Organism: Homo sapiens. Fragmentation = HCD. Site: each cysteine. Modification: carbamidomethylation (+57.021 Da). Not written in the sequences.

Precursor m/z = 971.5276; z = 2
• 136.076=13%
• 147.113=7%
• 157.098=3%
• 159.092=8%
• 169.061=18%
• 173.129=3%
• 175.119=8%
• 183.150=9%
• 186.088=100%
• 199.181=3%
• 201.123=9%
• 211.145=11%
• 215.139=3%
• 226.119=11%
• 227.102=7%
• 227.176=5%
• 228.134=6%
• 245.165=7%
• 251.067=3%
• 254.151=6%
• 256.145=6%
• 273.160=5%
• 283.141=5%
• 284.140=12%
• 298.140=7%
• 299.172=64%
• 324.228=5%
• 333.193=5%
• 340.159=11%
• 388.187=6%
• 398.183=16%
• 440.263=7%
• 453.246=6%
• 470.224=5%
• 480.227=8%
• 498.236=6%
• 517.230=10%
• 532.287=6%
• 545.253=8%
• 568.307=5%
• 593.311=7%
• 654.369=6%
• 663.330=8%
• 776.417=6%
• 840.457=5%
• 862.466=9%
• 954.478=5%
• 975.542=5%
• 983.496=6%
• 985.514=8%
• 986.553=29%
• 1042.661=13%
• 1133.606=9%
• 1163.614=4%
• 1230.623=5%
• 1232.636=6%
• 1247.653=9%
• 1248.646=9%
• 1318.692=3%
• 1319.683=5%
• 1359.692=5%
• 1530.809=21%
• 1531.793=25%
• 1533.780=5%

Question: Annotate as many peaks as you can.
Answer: y1 +K 147.11, y2 +W 333.19, y4 +QA 532.29, y5 +M 663.33, y6 +L 776.42, y8 +PL 986.55, y9 +F 1133.61, y10 +N 1247.65, y12 +PW 1530.81, b2 +GQ 186.09, b3 +I 299.17, y10-NH3 1230.62, b2-NH3 169.06, internal IP-CO 183.15, internal II-CO 199.18, internal IP 211.15, internal II 227.18, internal PW-CO 256.15, internal PW 284.14, internal IIP 324.23, internal PWN 398.18, internal PWNF 545.25, internal PLLMQA 654.37, Imm-W 159.09, y10+i 1248.65

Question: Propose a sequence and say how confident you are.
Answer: GQIIPWNFPLLMQAWK (99%)